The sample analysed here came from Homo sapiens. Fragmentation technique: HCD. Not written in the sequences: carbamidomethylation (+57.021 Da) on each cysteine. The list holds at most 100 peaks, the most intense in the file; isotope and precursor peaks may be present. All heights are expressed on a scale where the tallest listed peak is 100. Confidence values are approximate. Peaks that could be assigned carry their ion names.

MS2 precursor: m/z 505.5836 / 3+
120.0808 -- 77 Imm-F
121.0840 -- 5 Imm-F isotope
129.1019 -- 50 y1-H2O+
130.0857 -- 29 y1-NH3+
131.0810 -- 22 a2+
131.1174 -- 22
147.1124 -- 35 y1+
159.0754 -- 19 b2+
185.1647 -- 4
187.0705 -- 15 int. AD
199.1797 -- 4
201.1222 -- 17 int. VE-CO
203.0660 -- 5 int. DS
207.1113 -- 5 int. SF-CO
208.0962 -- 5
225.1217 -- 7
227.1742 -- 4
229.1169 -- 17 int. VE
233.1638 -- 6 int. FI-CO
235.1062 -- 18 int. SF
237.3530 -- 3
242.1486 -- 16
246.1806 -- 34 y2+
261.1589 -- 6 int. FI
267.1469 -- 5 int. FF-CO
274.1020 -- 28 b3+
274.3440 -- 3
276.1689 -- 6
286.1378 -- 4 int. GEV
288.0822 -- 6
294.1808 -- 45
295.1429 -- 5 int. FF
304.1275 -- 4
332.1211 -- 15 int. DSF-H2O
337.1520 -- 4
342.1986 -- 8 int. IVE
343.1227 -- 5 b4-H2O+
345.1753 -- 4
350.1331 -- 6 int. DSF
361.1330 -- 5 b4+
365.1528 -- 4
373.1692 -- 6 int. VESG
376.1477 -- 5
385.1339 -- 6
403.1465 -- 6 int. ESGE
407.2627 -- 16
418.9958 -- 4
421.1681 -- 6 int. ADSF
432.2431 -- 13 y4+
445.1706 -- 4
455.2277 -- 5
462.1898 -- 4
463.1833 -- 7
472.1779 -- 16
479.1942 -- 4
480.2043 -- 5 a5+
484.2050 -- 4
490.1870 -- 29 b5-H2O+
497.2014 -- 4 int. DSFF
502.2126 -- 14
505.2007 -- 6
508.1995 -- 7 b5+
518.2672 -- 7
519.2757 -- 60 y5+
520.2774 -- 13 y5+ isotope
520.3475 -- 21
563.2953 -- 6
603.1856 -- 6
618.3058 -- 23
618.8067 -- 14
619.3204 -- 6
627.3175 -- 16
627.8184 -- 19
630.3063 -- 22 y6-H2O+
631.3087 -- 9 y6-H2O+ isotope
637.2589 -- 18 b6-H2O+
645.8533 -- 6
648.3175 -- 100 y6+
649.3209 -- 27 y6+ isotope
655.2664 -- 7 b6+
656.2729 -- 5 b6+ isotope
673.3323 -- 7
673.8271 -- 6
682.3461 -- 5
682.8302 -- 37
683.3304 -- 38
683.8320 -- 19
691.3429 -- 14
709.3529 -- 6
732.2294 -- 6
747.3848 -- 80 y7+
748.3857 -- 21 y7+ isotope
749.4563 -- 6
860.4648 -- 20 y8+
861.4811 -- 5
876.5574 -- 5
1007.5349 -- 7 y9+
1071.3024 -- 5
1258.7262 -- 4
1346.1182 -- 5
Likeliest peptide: SADSFFIVESGEVK
Est. probability: 99%
Error: -0.7 ppm | Bond coverage: 11 of 13